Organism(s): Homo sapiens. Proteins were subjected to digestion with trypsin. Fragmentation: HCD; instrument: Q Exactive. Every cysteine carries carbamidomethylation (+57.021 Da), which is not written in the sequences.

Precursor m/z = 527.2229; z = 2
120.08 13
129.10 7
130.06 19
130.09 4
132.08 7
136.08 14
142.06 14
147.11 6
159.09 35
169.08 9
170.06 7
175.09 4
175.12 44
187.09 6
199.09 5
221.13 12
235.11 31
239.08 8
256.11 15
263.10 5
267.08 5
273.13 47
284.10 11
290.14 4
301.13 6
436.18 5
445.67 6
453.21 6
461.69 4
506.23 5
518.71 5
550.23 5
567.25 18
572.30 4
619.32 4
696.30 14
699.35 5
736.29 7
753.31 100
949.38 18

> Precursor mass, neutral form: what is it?
M = (m/z − 1.00728) × 2 = 1052.431 Da.

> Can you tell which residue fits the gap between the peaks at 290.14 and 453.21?
The gap comes to 163.07. The residue that fits is tyrosine (Y), residue mass 163.06.

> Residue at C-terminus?
It is arginine (R).

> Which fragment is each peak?
175.12 y1; 290.14 y2; 453.21 y3; 567.25 y4; 696.30 y5; 753.31 y6; 301.13 b2; 436.18 y3-17; 550.23 y4-17; 736.29 y6-17; 461.69 y7-17^2+; 284.10 b2-17; 273.13 a2; 518.71 p-17^2+; 136.08 immonium Y; 159.09 immonium W

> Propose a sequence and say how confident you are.
NWGENYDR
Estimated confidence: 0.99
Also possible: none found

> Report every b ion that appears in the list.
b2.